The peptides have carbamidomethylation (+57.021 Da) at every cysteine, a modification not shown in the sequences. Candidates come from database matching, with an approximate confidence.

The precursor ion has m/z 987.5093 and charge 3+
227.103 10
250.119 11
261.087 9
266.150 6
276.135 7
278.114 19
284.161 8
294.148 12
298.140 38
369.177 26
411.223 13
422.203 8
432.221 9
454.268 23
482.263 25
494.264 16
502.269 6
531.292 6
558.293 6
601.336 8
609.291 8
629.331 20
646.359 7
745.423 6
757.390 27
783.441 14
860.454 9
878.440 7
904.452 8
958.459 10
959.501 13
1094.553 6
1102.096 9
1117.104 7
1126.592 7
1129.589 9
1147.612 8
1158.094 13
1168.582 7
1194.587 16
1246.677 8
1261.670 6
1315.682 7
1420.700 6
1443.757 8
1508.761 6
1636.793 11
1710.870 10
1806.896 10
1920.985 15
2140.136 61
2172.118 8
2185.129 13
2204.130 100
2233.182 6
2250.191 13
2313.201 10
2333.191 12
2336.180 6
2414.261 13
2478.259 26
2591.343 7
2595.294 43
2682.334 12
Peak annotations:
m/z 294.148: y2
m/z 494.264: y4
m/z 609.291: y5
m/z 958.459: y8
m/z 1194.587: y10
m/z 1508.761: y14
m/z 904.452: y17^2+
m/z 1920.985: y18
m/z 2204.130: y21
m/z 298.140: b3
m/z 369.177: b4
m/z 482.263: b5
m/z 629.331: b6
m/z 757.390: b7
m/z 2140.136: y21-64
m/z 1158.094: y22-17^2+
m/z 454.268: a5
m/z 601.336: a6
m/z 266.150: int(PSV-18)
m/z 284.161: int(PSV)
m/z 411.223: int(PEAL)
m/z 558.293: int(PEALF)
Rank 1: APEALFQPSVLGLESGGIHVTTFN(deam)SIM(ox)K - strong, 90%
Mods: deamidation on N24 and oxidation on M27
Matched intensity: 52%
Bond coverage: 13 of 27
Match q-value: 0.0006
Residues the ladder does not order: A1-E3, P8-V10, G12-E14, S15-I18, H19-V20, T21-F23, S25-I26, M27-K28

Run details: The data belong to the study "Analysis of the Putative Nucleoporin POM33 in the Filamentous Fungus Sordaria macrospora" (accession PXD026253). Taxonomy: Sordaria macrospora. Conditions of this sample: material: mycelium; medium: biomalt maize medium (BMM), liquid; time: 3 days growth; extract: anti-TagRFP-T pulldown, in-gel tryptic digest. Digestion of the proteins employed trypsin. The data come from Q Exactive HF. The peak lists were processed by MaxQuant, which moves fragments of known charge to their 1+ m/z.